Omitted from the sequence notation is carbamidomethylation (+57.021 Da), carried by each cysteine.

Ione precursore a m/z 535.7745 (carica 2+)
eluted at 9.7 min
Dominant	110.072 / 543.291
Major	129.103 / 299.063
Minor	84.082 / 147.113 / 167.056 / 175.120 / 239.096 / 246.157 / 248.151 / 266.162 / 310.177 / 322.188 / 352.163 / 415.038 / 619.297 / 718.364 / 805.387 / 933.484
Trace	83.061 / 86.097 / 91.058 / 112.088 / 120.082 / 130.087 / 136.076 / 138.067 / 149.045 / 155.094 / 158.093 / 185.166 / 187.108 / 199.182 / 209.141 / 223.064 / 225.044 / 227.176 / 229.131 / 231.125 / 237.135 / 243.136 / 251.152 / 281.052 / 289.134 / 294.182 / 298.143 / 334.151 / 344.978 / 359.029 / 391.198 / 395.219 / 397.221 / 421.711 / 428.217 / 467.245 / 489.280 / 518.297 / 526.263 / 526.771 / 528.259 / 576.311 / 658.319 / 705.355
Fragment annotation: 175.120 -> y1 +R, 246.157 -> y2 +A, 543.291 -> y5 +PAE, 658.319 -> y6 +D, 805.387 -> y7 +F, 933.484 -> y8 +K, 467.245 -> y8²⁺, 266.162 -> b2 +HK, 528.259 -> b4 +FD, 158.093 -> y1-NH3, 229.131 -> y2-NH3, 526.263 -> y5-NH3, 248.151 -> b2-H2O, 395.219 -> b3-H2O, 526.771 -> precursor-H2O²⁺, 298.143 -> internal-PAE, 391.198 -> internal-KFD, 84.082 -> Imm-K-NH3, 110.072 -> Imm-H, 112.088 -> Imm-R-NH3, 120.082 -> Imm-F
Proposed peptides:
* HKFDPAEAR (confidence 99%)
Modified residues: none
Formula: C47H71N15O14
Calculated monoisotopic mass: 1069.5305 Da
Mass error: +3.7 ppm
Share of listed intensity explained: 55%
Neutral mass: 1069.534 Da

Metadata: Species in the dataset: Candidatus Kuenenia stuttgartensis and Candidatus Brocadia sapporoensis. Conditions of this sample: material: enrichment culture biomass. Digestion enzyme: trypsin. The instrument in this experiment was Q Exactive; ions were fragmented by HCD.